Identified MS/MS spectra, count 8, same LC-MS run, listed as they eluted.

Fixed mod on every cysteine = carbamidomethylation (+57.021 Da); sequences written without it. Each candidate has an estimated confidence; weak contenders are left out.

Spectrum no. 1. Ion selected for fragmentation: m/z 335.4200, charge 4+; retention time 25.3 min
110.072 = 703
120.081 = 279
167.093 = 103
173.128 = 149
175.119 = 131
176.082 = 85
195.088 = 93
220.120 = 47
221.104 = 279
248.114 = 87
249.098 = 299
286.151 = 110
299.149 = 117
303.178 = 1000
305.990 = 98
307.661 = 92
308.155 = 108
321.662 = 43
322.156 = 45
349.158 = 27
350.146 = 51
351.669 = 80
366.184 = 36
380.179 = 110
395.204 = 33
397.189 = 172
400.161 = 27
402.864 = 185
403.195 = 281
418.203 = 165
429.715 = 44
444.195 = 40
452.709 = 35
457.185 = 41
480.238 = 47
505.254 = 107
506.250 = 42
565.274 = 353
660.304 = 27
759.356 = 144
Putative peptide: LQ[Deamidated]HTVGHFDQR (90%) or LQHTVGHFDQR as its M+1 isotope (5%)
The extra dalton could be deamidation or an isotope peak.
Protein: EMILIN-3 (EMILIN3, Q9NT22); Location: 682-692; Neutral mass: 1337.651 Da
Annotation (top candidate): y1 = 175.119 | y2 = 303.178 | y3 = 418.203 | y4 = 565.274 | y5++ = 351.669 | y6 = 759.356 | y6++ = 380.179 | y7++ = 429.715 | y8++ = 480.238 | y9+++ = 366.184 | y2-NH3 = 286.151 | internal GH-CO = 167.093 | internal GH = 195.088 | internal HTVG = 395.204 | internal HFD = 400.161 | internal GHFD = 457.185 | imm H = 110.072 | imm F = 120.081

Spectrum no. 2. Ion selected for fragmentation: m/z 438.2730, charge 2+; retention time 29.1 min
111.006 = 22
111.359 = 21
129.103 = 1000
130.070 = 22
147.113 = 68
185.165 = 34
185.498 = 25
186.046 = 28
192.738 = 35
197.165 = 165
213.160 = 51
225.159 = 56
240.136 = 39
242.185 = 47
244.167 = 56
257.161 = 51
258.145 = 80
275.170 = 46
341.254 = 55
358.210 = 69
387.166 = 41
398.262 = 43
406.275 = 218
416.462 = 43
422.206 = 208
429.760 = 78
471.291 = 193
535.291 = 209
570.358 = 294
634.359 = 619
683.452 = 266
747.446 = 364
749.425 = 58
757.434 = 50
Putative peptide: KLVLM[Oxidation]QK (99%)
Protein: Scavenger receptor class A member 3 (SCARA3, Q6AZY7); Location: 97-103; Neutral mass: 874.531 Da
Annotation: y1 = 147.113 | y2 = 275.170 | y3 = 422.206 | y4 = 535.291 | y5 = 634.359 | y6 = 747.446 | b2 = 242.185 | b3 = 341.254 | y1-H2O = 129.103 | y2-H2O = 257.161 | y2-NH3 = 258.145 | y3-CH4SO = 358.210 | y4-CH4SO = 471.291 | y5-CH4SO = 570.358 | b2-NH3 = 225.159 | prec-CH4SO++ = 406.275 | prec-NH3++ = 429.760

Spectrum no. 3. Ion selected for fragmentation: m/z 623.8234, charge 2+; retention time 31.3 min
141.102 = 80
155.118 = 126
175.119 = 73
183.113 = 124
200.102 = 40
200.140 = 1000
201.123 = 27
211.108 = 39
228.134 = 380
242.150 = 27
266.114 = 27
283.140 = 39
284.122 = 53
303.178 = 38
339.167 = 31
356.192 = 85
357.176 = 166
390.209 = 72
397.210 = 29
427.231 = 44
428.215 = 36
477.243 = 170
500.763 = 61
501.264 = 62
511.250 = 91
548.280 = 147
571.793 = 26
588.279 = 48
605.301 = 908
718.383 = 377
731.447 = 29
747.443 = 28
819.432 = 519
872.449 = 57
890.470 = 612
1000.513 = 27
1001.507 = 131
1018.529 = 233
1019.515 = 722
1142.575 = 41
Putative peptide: NIQ[Deamidated]ATLGASSQR (90%)
Protein: Scavenger receptor class A member 3 (SCARA3, Q6AZY7); Location: 278-289; Neutral mass: 1245.632 Da
Annotation: y1 = 175.119 | y2 = 303.178 | y3 = 390.209 | y4 = 477.243 | y5 = 548.280 | y6 = 605.301 | y7 = 718.383 | y8 = 819.432 | y9 = 890.470 | y10 = 1019.515 | b2 = 228.134 | b3 = 357.176 | b4 = 428.215 | y6-NH3 = 588.279 | y10-H2O = 1001.507 | b2-NH3 = 211.108 | b3-H2O = 339.167 | b5-H2O = 511.250 | a2 = 200.140 | internal LGA = 242.150

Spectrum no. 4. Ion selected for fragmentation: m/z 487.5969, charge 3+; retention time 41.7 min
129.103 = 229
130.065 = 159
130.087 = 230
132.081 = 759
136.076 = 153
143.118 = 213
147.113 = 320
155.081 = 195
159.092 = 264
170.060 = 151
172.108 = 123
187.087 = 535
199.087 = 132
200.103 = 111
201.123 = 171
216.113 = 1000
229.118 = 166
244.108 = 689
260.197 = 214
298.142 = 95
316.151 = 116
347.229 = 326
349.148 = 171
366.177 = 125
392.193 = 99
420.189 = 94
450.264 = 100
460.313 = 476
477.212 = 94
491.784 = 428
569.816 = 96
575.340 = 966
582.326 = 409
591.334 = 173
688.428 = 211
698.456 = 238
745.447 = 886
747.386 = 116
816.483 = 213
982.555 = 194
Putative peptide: GWQATTAGLDLSLK (99%)
Protein: Scavenger receptor class A member 3 (SCARA3, Q6AZY7); Location: 194-207; Neutral mass: 1459.769 Da
Annotation: y1 = 147.113 | y2 = 260.197 | y3 = 347.229 | y4 = 460.313 | y5 = 575.340 | y6 = 688.428 | y7 = 745.447 | y8 = 816.483 | b2 = 244.108 | y1-H2O = 129.103 | y1-NH3 = 130.087 | y9-H2O++ = 450.264 | a2 = 216.113 | internal QA-CO = 172.108 | internal QA = 200.103 | internal LS = 201.123 | internal LD = 229.118 | internal DLS-H2O = 298.142 | internal DLS = 316.151 | imm W = 159.092

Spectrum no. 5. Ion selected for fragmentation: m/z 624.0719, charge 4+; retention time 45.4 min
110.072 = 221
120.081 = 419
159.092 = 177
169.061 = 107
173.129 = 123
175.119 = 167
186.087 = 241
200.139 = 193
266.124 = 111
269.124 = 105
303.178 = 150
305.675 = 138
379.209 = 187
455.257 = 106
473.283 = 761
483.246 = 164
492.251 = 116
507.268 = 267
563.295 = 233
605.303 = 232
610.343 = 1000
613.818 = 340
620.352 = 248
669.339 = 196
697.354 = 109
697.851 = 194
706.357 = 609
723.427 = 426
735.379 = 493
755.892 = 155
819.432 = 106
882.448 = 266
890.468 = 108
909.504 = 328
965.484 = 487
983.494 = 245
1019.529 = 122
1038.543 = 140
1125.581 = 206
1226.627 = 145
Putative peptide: AAVHQIN[Deamidated]FTVGQTSEWIHGIQR (99%)
Protein: Scavenger receptor class A member 3 (SCARA3, Q6AZY7); Location: 218-239; Neutral mass: 2492.258 Da
Annotation: y1 = 175.119 | y2 = 303.178 | y4 = 473.283 | y5 = 610.343 | y5++ = 305.675 | y6 = 723.427 | y7 = 909.504 | y7++ = 455.257 | y8 = 1038.543 | y9 = 1125.581 | y9++ = 563.295 | y10 = 1226.627 | y10++ = 613.818 | y12++ = 706.357 | y13++ = 755.892 | b4 = 379.209 | b5 = 507.268 | b6 = 620.352 | b7 = 735.379 | b8 = 882.448 | b9 = 983.494 | b9++ = 492.251 | y10-NH3++ = 605.303 | y11-NH3++ = 669.339 | y12-H2O++ = 697.354 | y12-NH3++ = 697.851 | b9-H2O = 965.484 | b9-H2O++ = 483.246 | internal GQ = 186.087 | internal HQ = 266.124 | imm H = 110.072 | imm F = 120.081 | imm W = 159.092

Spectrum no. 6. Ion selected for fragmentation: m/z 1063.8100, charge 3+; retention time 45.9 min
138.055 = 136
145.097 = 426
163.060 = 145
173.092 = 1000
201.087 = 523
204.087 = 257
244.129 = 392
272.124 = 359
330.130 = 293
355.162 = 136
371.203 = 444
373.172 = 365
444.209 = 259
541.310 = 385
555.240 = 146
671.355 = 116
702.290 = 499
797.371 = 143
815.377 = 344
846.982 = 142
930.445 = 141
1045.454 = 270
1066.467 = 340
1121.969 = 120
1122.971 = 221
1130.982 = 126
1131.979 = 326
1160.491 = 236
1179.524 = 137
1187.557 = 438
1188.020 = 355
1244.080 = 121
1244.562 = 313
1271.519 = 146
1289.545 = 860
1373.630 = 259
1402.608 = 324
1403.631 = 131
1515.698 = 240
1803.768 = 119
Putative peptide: TAAEAEEILENTNGDDLIEDDEMEGISHK as its M+1 isotope (85%) or something unlisted (15%)
Protein: HEAT repeat-containing protein 3 (HEATR3, Q7Z4Q2); Location: 305-333; Neutral mass: 3188.408 Da (M+1 peak)
Annotation: y3 = 371.203 | y5 = 541.310 | y8 = 930.445 | y9 = 1045.454 | y10 = 1160.491 | y11 = 1289.545 | y12 = 1402.608 | y13 = 1515.698 | y19++ = 1066.467 | y20++ = 1130.982 | y22++ = 1244.080 | b2 = 173.092 | b3 = 244.129 | b4 = 373.172 | b5 = 444.209 | b7 = 702.290 | b8 = 815.377 | y11-H2O = 1271.519 | y20-H2O++ = 1121.969 | b4-H2O = 355.162 | b6-H2O = 555.240 | b8-H2O = 797.371 | a2 = 145.097 | internal AE = 201.087 | internal AAE = 272.124 | internal EAE = 330.130

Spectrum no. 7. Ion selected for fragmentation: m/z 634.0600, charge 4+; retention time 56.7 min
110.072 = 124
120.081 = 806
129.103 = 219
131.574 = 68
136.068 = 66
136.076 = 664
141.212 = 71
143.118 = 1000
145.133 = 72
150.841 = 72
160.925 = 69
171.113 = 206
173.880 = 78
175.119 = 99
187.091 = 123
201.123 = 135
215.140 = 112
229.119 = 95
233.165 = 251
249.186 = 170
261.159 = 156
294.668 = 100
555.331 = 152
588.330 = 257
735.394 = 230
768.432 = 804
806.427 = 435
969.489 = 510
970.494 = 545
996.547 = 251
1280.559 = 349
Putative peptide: AVDLMTHN[Deamidated]YYELLYAFHIYR (85%) or something unlisted (15%)
Protein: Nuclear pore complex protein Nup160 (NUP160, Q12769); Location: 1072-1091; Neutral mass: 2532.211 Da
Annotation: y1 = 175.119 | y4 = 588.330 | y4++ = 294.668 | y5 = 735.394 | y6 = 806.427 | y7 = 969.489 | b2 = 171.113 | a2 = 143.118 | internal DL-CO = 201.123 | internal DL = 229.119 | imm H = 110.072 | imm F = 120.081 | imm Y = 136.076 | y7 M+1 = 970.494

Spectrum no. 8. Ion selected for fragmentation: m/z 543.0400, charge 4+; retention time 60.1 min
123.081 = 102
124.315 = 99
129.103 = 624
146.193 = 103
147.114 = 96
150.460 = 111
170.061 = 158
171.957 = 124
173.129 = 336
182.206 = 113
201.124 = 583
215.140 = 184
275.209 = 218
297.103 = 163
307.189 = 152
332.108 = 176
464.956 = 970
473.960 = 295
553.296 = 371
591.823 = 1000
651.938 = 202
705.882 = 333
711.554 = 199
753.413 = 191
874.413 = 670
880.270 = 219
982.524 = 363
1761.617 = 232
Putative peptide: KVDSLSEDISLTQSIYDKK (90%)
Protein: Scavenger receptor class A member 3 (SCARA3, Q6AZY7); Location: 79-97; Neutral mass: 2168.131 Da
Annotation: y1 = 147.114 | y2 = 275.209 | y4 = 553.296 | y6 = 753.413 | y8 = 982.524 | y10++ = 591.823 | y12++ = 705.882 | b8 = 874.413 | y1-H2O = 129.103 | internal SED = 332.108

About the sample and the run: Sampled organism(s): Homo sapiens. Digestion: trypsin. For these spectra the fragmentation method was HCD.